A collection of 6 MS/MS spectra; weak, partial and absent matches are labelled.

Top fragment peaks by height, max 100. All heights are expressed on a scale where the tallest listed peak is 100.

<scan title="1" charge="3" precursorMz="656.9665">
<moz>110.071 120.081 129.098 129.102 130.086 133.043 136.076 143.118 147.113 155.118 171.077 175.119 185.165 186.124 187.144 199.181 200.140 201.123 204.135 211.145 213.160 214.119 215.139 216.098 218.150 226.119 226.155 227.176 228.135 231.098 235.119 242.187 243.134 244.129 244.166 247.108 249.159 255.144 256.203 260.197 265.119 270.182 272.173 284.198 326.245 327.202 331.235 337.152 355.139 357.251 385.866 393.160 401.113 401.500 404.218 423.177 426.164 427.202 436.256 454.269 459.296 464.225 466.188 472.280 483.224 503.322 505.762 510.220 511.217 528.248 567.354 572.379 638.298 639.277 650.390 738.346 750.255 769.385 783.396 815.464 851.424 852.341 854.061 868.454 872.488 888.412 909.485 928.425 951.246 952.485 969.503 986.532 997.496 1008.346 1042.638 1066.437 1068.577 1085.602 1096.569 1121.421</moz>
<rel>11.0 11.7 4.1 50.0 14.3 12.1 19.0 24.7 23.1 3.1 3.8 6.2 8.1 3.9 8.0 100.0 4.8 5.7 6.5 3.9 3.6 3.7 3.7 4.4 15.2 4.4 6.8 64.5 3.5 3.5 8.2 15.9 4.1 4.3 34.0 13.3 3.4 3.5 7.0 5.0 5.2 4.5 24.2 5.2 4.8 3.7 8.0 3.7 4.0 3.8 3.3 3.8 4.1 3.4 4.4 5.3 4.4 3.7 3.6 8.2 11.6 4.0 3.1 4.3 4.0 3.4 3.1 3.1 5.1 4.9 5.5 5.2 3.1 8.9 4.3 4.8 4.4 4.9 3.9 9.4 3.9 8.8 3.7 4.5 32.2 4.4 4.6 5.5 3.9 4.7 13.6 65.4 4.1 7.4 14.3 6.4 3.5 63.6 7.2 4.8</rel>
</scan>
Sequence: [+42.0106]-VNEY[+79.9663]GNLNAGNEIQLAK - 0.85; or something else - 0.15
Fragment matches:
y1-H2O	129.102
y1-NH3	130.086
imm Y	136.076
y1	147.113
y2-H2O	200.140
y2-NH3	201.123
y2	218.150
a2	228.135
y3	331.235
y4	459.296
y5	572.379
y7	815.464
y8	872.488

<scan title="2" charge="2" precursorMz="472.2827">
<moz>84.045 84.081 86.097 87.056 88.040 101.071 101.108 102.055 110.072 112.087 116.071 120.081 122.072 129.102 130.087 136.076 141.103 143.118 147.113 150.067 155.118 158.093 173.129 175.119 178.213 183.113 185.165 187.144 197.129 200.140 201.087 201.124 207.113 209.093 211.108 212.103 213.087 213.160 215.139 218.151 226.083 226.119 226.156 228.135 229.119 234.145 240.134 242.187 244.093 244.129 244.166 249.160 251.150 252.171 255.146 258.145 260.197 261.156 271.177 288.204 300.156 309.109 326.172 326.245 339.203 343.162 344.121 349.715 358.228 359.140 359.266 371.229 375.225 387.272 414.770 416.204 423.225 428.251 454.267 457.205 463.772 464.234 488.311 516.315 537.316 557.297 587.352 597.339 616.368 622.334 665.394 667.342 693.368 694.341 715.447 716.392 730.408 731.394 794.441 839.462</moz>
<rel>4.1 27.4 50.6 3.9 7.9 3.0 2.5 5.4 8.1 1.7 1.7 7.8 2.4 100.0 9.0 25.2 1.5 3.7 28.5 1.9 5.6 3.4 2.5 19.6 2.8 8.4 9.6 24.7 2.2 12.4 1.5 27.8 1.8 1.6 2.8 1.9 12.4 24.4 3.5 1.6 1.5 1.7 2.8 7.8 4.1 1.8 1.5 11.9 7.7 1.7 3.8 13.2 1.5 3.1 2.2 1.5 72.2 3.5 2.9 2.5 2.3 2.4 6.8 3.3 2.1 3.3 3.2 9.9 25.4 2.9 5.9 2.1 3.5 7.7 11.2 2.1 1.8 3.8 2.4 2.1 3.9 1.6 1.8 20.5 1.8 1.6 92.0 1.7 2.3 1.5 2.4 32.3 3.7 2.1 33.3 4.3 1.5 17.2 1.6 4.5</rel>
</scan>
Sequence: N[+0.9840]LKAEVIR - 0.99
Fragment matches:
imm E-H2O	84.045
imm K-NH3	84.081
imm L/I	86.097
a1	88.040
imm K	101.108
imm E	102.055
imm R-NH3	112.087
y1-NH3	158.093
y1	175.119
a2	201.124
b2-H2O	211.108
b2	229.119
y2-NH3	271.177
y2	288.204
internal AEV	300.156
b3-H2O	339.203
y6-NH3 2+	349.715
y6 2+	358.228
y3	387.272
y7 2+	414.770
b4	428.251
precursor-NH3 2+	463.772
y4	516.315
b5	557.297
y5	587.352
y6	715.447

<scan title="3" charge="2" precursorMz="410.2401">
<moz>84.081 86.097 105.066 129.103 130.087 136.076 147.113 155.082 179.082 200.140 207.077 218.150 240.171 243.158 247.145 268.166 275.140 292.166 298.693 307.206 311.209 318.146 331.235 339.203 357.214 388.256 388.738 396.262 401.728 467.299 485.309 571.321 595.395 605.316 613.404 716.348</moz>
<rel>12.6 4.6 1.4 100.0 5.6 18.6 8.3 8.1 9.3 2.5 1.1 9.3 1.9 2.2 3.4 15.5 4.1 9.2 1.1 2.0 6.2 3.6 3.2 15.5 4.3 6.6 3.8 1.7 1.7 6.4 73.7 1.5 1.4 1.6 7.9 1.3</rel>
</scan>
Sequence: [+42.0106]-YKPGLAK isolated at M+1 - 0.90
Fragment matches:
imm K-NH3	84.081
imm L/I	86.097
y1-H2O	129.103
y1-NH3	130.087
imm Y	136.076
y1	147.113
internal PG	155.082
y2-H2O	200.140
y2	218.150
y5 2+	243.158
internal PGL	268.166
b5-H2O 2+	292.166
y6-NH3 2+	298.693
y6 2+	307.206
y3	331.235
internal PGLA	339.203
y4	388.256
internal KPGL	396.262
y5	485.309
y6	613.404

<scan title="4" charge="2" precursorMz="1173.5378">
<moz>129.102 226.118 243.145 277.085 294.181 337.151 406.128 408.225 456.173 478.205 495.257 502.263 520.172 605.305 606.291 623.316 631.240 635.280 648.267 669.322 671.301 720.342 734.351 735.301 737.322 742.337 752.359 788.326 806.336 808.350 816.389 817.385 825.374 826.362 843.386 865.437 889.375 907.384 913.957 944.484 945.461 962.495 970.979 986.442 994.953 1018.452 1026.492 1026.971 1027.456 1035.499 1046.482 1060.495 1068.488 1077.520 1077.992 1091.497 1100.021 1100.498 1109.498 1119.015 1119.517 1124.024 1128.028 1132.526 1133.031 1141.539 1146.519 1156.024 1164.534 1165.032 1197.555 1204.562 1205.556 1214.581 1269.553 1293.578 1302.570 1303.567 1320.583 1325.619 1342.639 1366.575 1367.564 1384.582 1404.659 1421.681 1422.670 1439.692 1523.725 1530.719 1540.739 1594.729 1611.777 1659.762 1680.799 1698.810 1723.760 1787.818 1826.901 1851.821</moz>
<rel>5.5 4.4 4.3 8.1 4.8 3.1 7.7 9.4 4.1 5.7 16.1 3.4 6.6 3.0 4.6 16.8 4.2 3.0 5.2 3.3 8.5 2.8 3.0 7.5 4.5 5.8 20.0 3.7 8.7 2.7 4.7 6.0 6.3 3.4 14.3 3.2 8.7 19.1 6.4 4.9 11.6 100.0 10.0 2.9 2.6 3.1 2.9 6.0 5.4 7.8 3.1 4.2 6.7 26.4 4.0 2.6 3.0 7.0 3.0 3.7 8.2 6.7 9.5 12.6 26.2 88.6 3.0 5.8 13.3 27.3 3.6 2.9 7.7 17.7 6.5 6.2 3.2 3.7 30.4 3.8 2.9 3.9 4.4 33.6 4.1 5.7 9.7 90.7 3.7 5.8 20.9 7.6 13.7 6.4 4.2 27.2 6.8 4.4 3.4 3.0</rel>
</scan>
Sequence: M[+15.9949]EENKSATPQHDPIEQSNFK - 0.99
Fragment matches:
y1-H2O	129.102
internal PQ	226.118
internal NK	243.145
b2	277.085
y2	294.181
b3	406.128
y3	408.225
b4-CH4SO	456.173
internal PQHD	478.205
y4	495.257
b4	520.172
y5-H2O	605.305
y5-NH3	606.291
y5	623.316
b5-NH3	631.240
b11 2+	635.280
b5	648.267
internal PIEQSN	669.322
b6-CH4SO	671.301
y6-H2O	734.351
b6	735.301
b7-CH4SO	742.337
y6	752.359
b7-H2O	788.326
b7	806.336
b8-CH4SO	843.386
y7	865.437
b8-H2O	889.375
b8	907.384
y16 2+	913.957
y8-H2O	944.484
y8-NH3	945.461
y8	962.495
y17 2+	970.979
y18-H2O 2+	1026.492
y18 2+	1035.499
y9-NH3	1060.495
b10-CH4SO	1068.488
y9	1077.520
y19 2+	1100.021
precursor-CH4SO 2+	1141.539
precursor-H2O 2+	1164.534
precursor-NH3 2+	1165.032
y10-NH3	1197.555
b11-CH4SO	1205.556
y10	1214.581
b11	1269.553
b12-CH4SO	1320.583
y11-NH3	1325.619
y11	1342.639
b12-H2O	1366.575
b12-NH3	1367.564
b12	1384.582
y12-H2O	1421.681
y12-NH3	1422.670
y12	1439.692
y13-NH3	1523.725
b14-CH4SO	1530.719
y13	1540.739
b14	1594.729
y14	1611.777
b15-CH4SO	1659.762
y15-H2O	1680.799
y15	1698.810
b15	1723.760
b16-CH4SO	1787.818
y16	1826.901
b16	1851.821

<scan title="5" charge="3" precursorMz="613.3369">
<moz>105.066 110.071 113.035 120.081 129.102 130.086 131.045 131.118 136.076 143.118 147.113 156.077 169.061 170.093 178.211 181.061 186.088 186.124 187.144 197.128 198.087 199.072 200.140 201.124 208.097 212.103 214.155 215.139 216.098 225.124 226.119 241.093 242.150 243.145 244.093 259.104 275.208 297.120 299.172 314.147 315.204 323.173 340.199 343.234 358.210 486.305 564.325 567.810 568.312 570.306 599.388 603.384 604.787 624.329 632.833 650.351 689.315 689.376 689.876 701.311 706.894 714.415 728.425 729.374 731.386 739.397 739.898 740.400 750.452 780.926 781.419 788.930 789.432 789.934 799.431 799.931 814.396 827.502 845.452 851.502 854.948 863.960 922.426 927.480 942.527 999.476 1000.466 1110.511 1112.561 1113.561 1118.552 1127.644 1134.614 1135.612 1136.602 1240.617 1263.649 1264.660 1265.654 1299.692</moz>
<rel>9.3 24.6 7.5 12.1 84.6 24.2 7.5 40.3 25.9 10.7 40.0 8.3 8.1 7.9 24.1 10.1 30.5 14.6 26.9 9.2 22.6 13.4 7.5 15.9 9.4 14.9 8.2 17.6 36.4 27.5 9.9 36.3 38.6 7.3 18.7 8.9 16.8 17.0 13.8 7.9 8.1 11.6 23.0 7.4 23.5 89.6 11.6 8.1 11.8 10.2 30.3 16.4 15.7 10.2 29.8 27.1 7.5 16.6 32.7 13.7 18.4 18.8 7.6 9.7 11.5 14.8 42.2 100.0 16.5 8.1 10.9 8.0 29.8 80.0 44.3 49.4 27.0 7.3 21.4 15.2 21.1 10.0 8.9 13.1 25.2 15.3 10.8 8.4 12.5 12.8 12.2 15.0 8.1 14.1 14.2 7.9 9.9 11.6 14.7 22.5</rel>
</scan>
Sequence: no confident match

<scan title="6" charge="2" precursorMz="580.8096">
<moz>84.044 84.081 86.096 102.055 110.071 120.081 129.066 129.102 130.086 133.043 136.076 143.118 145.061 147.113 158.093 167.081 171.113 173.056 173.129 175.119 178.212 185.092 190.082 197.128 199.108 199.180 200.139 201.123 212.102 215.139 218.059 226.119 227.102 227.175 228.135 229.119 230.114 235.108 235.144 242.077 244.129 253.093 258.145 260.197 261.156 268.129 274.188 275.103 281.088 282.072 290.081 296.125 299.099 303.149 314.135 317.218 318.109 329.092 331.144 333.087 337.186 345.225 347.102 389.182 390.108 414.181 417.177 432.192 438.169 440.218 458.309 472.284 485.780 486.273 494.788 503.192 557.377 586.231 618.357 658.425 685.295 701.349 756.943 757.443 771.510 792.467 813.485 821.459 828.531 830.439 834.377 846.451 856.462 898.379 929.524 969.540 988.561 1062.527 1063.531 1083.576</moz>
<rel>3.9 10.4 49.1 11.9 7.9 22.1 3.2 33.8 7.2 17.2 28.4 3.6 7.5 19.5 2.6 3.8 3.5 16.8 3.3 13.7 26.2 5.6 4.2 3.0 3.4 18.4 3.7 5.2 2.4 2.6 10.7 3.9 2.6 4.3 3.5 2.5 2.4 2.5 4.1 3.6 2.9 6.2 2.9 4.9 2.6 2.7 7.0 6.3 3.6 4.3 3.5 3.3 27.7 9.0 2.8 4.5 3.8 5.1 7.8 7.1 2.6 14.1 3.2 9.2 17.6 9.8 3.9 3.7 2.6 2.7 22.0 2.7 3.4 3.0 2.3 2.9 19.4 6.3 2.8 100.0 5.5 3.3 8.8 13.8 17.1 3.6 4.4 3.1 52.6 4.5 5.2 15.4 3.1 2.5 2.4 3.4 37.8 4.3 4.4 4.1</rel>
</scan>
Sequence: [+42.0106]-EC[+57.0215]GITVIAVR isolated at M+1 - 0.90
Fragment matches:
imm E-H2O	84.044
imm L/I	86.096
imm E	102.055
imm C(cam)	133.043
y1-NH3	158.093
y1	175.119
y2	274.188
internal C[+57.0215]GI	331.144
y3	345.225
internal C[+57.0215]GIT	432.192
y4	458.309
y9-H2O 2+	485.780
y9-NH3 2+	486.273
y9 2+	494.788
y5	557.377
y6	658.425
y7	771.510
y8	828.531
y9	988.561

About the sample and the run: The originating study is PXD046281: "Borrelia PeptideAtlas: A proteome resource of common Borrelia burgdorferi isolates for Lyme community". The sample analysed here came from Borreliella burgdorferi.